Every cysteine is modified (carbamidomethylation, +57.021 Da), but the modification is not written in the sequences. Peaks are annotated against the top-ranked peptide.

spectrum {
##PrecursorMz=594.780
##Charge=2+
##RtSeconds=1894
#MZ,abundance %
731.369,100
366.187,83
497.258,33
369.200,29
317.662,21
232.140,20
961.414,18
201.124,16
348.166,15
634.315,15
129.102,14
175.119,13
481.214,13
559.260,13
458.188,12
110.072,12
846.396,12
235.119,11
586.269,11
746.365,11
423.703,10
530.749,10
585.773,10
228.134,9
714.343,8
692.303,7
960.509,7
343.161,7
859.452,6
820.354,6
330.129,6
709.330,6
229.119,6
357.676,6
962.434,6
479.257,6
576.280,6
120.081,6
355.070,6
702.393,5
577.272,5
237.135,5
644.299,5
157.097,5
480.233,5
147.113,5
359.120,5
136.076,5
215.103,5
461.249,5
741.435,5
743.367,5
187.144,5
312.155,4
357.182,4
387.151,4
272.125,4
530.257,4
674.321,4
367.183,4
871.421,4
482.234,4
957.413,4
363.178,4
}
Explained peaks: H immonium = 110.072; internal-GV-CO = 129.102; internal-GV = 157.097; y1 = 175.119; internal-VD = 215.103; b3 = 228.134; y2 = 232.140; internal-PH = 235.119; internal-GVD = 272.125; y5++ = 317.662; internal-VDD = 330.129; b4 = 343.161; y6-NH3++ = 357.676; internal-PHQ = 363.178; y6++ = 366.187; y3 = 369.200; internal-GVDD = 387.151; y7++ = 423.703; b5 = 458.188; y4-NH3 = 480.233; y8++ = 481.214; y4 = 497.258; y9++ = 530.749; y10++ = 559.260; p-H2O++ = 585.773; p-NH3++ = 586.269; y5 = 634.315; b7 = 692.303; y6-NH3 = 714.343; y6 = 731.369; b8 = 820.354; y7 = 846.396; b9 = 957.413; y8 = 961.414
Suggested sequence: AGVDDPHQHGR
How sure: 99%
Elemental formula: C48H73N19O17
Calculated monoisotopic mass: 1187.5432 Da
Matched intensity: 75%
Protein: Cartilage acidic protein 1 (CRTAC1, Q9NQ79)
Residues: 283-293
Order not shown by the fragments: none

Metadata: Source organism: Homo sapiens. The fragments were produced by HCD.